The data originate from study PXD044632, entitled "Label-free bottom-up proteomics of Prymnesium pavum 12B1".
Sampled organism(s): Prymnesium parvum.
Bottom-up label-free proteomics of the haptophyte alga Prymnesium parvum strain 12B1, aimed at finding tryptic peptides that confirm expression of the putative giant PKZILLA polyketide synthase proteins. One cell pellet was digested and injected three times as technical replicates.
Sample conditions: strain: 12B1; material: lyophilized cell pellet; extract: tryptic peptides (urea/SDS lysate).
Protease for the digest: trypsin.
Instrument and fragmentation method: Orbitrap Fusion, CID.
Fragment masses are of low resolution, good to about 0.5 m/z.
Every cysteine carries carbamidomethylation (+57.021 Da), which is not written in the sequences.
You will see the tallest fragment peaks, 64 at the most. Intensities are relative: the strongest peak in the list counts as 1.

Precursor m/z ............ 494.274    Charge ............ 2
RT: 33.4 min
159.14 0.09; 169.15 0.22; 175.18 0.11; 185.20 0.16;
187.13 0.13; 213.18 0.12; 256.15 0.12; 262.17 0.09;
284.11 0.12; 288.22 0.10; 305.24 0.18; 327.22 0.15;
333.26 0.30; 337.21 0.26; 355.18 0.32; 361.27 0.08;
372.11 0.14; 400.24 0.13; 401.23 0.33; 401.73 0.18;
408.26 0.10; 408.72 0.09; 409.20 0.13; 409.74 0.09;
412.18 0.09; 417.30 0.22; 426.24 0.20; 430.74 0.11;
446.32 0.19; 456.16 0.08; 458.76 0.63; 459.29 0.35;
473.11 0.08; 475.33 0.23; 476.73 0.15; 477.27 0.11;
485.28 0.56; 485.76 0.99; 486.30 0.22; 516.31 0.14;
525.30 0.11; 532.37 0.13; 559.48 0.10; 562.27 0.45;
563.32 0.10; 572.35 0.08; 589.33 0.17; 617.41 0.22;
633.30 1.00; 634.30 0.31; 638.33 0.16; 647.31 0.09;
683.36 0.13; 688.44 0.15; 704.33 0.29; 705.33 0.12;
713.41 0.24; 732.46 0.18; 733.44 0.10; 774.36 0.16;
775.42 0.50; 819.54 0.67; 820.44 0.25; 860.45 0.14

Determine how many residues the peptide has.
It contains 11 residues.

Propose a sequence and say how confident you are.
APSVASGISAK, 99%

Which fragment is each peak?
| m/z | ion |
|---|---|
| 169.15 | b2+ |
| 256.15 | b3+ |
| 288.22 | y3-NH3+ |
| 305.24 | y3+ |
| 327.22 | a4+ |
| 337.21 | b4-H2O+ |
| 355.18 | b4+ |
| 400.24 | y4-H2O+ |
| 401.23 | y4-NH3+ or y9-H2O++ |
| 408.26 | b5-H2O+ |
| 426.24 | b5+ |
| 458.76 | y10++ |
| 475.33 | y5+ |
| 485.76 | precursor-H2O++ |
| 562.27 | y6+ |
| 563.32 | y6+ isotope |
| 633.30 | y7+ |
| 634.30 | y7+ isotope |
| 683.36 | b8+ |
| 732.46 | y8+ |
| 733.44 | y8+ isotope |
| 819.54 | y9+ |
| 820.44 | y9+ isotope |

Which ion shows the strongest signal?
The signal at m/z 633.30 corresponds to y7+, namely the last 7 residues (ASGISAK), charge 1+.

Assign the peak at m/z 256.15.
m/z 256.15 represents b3+, namely the first 3 residues (APS), charge 1+.

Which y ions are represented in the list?
y3, y5, y6, y7, y8, y9 and y10.